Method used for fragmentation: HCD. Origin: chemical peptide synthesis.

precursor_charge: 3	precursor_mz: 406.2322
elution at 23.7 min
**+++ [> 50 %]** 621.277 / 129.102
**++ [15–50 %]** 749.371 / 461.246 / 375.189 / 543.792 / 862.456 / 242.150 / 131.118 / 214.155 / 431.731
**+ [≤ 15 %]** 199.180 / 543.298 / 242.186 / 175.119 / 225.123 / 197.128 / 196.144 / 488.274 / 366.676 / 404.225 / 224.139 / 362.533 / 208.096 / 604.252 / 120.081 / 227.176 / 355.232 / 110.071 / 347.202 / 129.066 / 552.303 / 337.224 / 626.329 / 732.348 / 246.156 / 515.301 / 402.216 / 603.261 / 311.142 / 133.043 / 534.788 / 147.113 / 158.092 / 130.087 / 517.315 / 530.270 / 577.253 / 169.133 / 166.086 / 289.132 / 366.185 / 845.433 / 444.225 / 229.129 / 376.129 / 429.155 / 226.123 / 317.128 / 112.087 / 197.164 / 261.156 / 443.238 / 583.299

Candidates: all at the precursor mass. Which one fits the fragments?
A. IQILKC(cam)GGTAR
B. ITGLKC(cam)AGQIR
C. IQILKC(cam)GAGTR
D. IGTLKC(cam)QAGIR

Candidate A.

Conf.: 0.99
Assigned peaks:
* 112.087 = imm R-NH3
* 133.043 = imm C(cam)
* 158.092 = y1-NH3+
* 175.119 = y1+
* 199.180 = int IL-CO
* 214.155 = a2+
* 224.139 = b2-H2O+
* 225.123 = b2-NH3+
* 227.176 = int IL
* 229.129 = y2-NH3+
* 242.150 = b2+
* 242.186 = int LK
* 246.156 = y2+
* 289.132 = int KC(cam)
* 311.142 = y6++
* 337.224 = b3-H2O+
* 347.202 = y3+
* 355.232 = b3+
* 366.185 = y7-H2O++
* 366.676 = y7-NH3++
* 375.189 = y7++
* 376.129 = int C(cam)GGT
* 402.216 = int LKC(cam)
* 404.225 = y4+
* 431.731 = y8++
* 443.238 = y5-H2O+
* 461.246 = y5+
* 488.274 = y9++
* 515.301 = int ILKC(cam)
* 543.298 = y10-H2O++
* 543.792 = y10-NH3++
* 552.303 = y10++
* 603.261 = y6-H2O+
* 604.252 = y6-NH3+
* 621.277 = y6+
* 732.348 = y7-NH3+
* 749.371 = y7+
* 845.433 = y8-NH3+
* 862.456 = y8+